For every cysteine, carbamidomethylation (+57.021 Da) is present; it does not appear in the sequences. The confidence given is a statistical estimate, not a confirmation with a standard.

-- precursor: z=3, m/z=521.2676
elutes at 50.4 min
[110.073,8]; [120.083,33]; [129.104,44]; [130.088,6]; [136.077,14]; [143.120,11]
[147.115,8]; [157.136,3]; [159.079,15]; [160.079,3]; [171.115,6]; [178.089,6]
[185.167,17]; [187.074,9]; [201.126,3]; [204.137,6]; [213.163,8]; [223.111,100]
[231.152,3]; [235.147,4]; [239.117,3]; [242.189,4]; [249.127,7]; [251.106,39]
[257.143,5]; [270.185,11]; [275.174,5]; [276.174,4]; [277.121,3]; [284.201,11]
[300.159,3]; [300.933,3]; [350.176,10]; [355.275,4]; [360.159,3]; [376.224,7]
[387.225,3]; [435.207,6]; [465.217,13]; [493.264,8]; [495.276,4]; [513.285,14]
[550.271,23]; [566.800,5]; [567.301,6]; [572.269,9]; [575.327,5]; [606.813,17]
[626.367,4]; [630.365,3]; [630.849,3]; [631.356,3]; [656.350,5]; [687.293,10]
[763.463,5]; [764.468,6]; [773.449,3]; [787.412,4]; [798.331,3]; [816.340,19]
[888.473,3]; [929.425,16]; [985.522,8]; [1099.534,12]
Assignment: SYVLGLLEDHCAGK [0.99]
Formula: C68H108N18O22S; Precursor error: +13.0 ppm; Intensity explained: 68%; Cleavages seen: 11 of 13; Organism: Carnobacterium maltaromaticum; Precursor neutral mass: 1560.781 Da
Fragment assignments:
[110.073,8] <imm(H)>; [120.083,33] <unknown>; [129.104,44] <y1-H2O>; [130.088,6] <y1-NH3>; [136.077,14] <imm(Y)>; [143.120,11] <int(LG-CO)>
[147.115,8] <y1>; [157.136,3] <unknown>; [159.079,15] <unknown>; [160.079,3] <unknown>; [171.115,6] <int(LG)>; [178.089,6] <unknown>
[185.167,17] <int(VL-CO)>; [187.074,9] <unknown>; [201.126,3] <unknown>; [204.137,6] <y2>; [213.163,8] <int(VL)>; [223.111,100] <a2>
[231.152,3] <unknown>; [235.147,4] <unknown>; [239.117,3] <unknown>; [242.189,4] <unknown>; [249.127,7] <unknown>; [251.106,39] <b2>
[257.143,5] <unknown>; [270.185,11] <int(VLG)>; [275.174,5] <y3>; [276.174,4] <unknown>; [277.121,3] <unknown>; [284.201,11] <int(LGL)>
[300.159,3] <unknown>; [300.933,3] <unknown>; [350.176,10] <b3>; [355.275,4] <unknown>; [360.159,3] <unknown>; [376.224,7] <unknown>
[387.225,3] <unknown>; [435.207,6] <y4>; [465.217,13] <y8++>; [493.264,8] <unknown>; [495.276,4] <unknown>; [513.285,14] <unknown>
[550.271,23] <y10++>; [566.800,5] <unknown>; [567.301,6] <unknown>; [572.269,9] <y5>; [575.327,5] <unknown>; [606.813,17] <y11++>
[626.367,4] <unknown>; [630.365,3] <unknown>; [630.849,3] <unknown>; [631.356,3] <unknown>; [656.350,5] <y12++>; [687.293,10] <y6>
[763.463,5] <unknown>; [764.468,6] <unknown>; [773.449,3] <unknown>; [787.412,4] <unknown>; [798.331,3] <y7-H2O>; [816.340,19] <y7>
[888.473,3] <unknown>; [929.425,16] <y8>; [985.522,8] <unknown>; [1099.534,12] <y10>

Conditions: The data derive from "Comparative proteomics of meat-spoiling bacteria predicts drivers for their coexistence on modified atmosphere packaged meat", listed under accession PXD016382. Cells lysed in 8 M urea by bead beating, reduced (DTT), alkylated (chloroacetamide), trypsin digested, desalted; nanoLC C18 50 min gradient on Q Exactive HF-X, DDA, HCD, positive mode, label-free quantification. Conditions of this sample: material: bacterial cells; medium: meat simulation medium; time: exponential growth phase. Cleaved with trypsin. MS2 spectra: HCD, acquired on Q Exactive HF-X.